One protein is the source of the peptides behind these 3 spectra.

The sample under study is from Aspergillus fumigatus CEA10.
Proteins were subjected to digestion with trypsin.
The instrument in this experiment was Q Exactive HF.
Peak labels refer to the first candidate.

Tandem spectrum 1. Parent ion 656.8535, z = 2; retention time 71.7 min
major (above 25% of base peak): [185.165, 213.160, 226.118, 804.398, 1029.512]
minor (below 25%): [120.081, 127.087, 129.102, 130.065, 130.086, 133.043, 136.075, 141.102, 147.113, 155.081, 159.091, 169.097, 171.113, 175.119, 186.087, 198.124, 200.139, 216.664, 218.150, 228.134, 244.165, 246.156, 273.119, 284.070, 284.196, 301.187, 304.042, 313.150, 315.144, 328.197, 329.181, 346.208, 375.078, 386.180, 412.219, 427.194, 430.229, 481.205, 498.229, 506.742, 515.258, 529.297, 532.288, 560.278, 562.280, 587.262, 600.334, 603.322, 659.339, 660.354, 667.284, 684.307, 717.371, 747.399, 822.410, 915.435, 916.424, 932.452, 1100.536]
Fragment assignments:
y1 +K 147.11
y2 +A 218.15
y3 +Q 346.21
y4 +W 532.29
y5 +A 603.32
y6 +N 717.37
y7 +S 804.40
y8 +Q 932.45
y9 +P 1029.51
y9++ 515.26
y10 +A 1100.54
b2 +LV 213.16
b3 +A 284.20
y1-H2O 129.10
y1-NH3 130.09
y2-H2O 200.14
y3-H2O 328.20
y3-NH3 329.18
y8-NH3 915.44
y9-NH3++ 506.74
a2 185.17
int AP-CO 141.10
int AP 169.10
int VA 171.11
int NA 186.09
int PQ-CO 198.12
int PQ 226.12
int SNA 273.12
int PQS 313.15
int WQ 315.14
int AWQ 386.18
int PQSN 427.19
int PQSNA 498.23
int PQSNAW 684.31
immonium W 159.09
Putative peptide: LVAPQSNAWQAK
Confidence: near certain, 99%
Alternatives: none

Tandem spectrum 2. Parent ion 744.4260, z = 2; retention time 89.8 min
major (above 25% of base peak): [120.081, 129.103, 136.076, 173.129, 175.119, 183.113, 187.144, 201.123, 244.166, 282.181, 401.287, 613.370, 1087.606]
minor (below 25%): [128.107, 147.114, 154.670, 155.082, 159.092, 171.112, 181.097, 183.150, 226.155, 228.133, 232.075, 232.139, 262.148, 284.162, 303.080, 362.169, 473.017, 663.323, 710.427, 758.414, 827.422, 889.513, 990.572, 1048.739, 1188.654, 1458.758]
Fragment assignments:
y1 +R 175.12
y3 +IL 401.29
y5 +PD 613.37
y7 +YI 889.51
y8 +T 990.57
y9 +P 1087.61
y10 +T 1188.65
b2 +VT 201.12
b2-H2O 183.11
b3-H2O 282.18
a2 173.13
int PTY 362.17
immonium Y 136.08
Putative peptide: VTVTPTYIPDILR
Confidence: near certain, 99%
Alternatives: none

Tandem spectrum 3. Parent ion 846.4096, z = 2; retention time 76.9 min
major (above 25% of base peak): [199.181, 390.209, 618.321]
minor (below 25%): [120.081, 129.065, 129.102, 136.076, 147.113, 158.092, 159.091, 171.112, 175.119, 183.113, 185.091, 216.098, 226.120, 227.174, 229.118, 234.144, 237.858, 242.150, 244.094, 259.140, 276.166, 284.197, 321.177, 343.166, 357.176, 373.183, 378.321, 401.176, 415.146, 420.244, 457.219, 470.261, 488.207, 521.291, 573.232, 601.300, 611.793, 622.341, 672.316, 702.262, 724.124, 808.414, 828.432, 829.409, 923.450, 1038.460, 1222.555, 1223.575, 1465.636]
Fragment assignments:
y1 +K 147.11
y2 +S 234.14
y3 +S 321.18
y4 +V 420.24
y5 +T 521.29
y6 +T 622.34
y7 +W 808.41
y8 +D 923.45
y9 +D 1038.46
y11 +PS 1222.56
y14 +GAD 1465.64
b2 +IL 227.17
b3 +G 284.20
b5 +AD 470.26
y1-H2O 129.10
a2 199.18
int LGA 242.15
int GAD 244.09
int LGAD 357.18
int DPSD 415.15
immonium W 159.09
Putative peptide: ILGADPSDDWTTVSSK
Confidence: near certain, 99%
Alternatives: none

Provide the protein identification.
Uncharacterized protein (AfA28D10.060c, Q6MYV7).

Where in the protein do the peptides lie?
LVAPQSNAWQAK (257-268), ILGADPSDDWTTVSSK (323-338), VTVTPTYIPDILR (375-387).

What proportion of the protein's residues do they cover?
Sequence coverage: 41/401 residues, 10%.